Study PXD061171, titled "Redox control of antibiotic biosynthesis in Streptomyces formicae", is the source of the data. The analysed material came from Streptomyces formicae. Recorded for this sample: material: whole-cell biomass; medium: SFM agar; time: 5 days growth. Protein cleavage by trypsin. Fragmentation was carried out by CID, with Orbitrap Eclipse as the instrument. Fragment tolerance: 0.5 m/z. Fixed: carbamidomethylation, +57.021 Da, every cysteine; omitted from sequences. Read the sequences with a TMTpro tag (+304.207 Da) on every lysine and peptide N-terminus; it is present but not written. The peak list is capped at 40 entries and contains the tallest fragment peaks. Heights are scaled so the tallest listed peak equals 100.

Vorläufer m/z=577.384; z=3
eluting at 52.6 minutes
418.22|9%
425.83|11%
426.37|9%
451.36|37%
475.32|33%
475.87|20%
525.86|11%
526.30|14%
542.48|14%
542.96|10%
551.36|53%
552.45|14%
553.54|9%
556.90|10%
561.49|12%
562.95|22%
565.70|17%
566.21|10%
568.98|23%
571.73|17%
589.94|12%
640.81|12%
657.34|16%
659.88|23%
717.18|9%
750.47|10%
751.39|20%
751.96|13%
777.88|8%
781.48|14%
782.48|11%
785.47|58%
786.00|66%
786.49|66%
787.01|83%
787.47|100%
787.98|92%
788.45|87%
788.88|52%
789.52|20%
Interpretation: LKVTQTK
Certainty: very likely
Formula: C60[13C]21H143N13[15N]6O20; Monoisotopic mass: 1729.1283 Da; Explained intensity: 13%; Bond coverage: 6 of 6; Protein's organism: Streptomyces formicae; Neutral mass: 1729.130 Da
Interpreted peaks: {"y1": 451.36, "b3(2+)": 475.32, "precursor-18(3+)": 571.73, "y4": 781.48, "b5(2+)": 589.94, "b2(2+)": 425.83, "b4(2+)": 525.86, "b1": 418.22}